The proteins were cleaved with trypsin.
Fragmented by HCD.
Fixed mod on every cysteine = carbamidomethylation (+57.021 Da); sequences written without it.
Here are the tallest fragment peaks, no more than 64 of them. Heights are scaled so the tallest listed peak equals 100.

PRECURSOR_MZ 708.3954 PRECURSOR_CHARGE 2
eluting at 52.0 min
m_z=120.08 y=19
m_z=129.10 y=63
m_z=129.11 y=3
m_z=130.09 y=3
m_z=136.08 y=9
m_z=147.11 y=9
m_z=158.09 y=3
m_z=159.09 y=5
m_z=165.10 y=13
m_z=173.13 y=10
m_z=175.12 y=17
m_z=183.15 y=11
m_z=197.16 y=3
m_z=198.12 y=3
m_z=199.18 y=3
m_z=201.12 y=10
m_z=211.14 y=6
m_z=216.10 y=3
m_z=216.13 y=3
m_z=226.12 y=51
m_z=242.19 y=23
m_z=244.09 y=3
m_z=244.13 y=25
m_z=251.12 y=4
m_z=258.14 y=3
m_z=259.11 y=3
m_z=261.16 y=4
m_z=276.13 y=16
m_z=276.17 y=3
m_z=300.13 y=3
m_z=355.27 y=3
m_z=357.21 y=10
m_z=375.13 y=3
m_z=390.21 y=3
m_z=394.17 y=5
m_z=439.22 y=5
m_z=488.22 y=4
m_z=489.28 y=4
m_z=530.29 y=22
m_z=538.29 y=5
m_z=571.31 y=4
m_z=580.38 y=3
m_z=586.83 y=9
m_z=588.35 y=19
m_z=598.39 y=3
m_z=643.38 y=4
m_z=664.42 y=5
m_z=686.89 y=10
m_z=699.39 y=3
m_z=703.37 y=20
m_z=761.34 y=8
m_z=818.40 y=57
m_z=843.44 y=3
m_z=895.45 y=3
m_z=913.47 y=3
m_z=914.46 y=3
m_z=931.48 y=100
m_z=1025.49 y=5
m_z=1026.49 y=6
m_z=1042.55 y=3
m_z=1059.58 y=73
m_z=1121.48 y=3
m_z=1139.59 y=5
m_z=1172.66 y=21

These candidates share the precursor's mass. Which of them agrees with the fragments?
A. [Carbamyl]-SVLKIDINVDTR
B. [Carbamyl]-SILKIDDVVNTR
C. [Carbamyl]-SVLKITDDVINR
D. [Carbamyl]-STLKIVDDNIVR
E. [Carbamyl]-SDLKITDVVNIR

Option B. Matching the b and y ions to the spectrum gives 4 for A, 16 for B, 2 for C, 2 for D and 2 for E.

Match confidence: 99%
Ions assigned: 158.09 = y1-NH3; 175.12 = y1; 216.10 = internal-NT; 216.13 = a2; 226.12 = b2-H2O; 242.19 = internal-LK; 244.13 = b2; 276.17 = y2; 355.27 = internal-ILK; 357.21 = b3; 390.21 = y3; 489.28 = y4; 530.29 = y9++; 580.38 = b5-H2O; 586.83 = y10++; 588.35 = y5; 598.39 = b5; 643.38 = y11++; 699.39 = precursor-H2O++; 703.37 = y6; 818.40 = y7; 913.47 = y8-H2O; 914.46 = y8-NH3; 931.48 = y8; 1042.55 = y9-NH3; 1059.58 = y9; 1172.66 = y10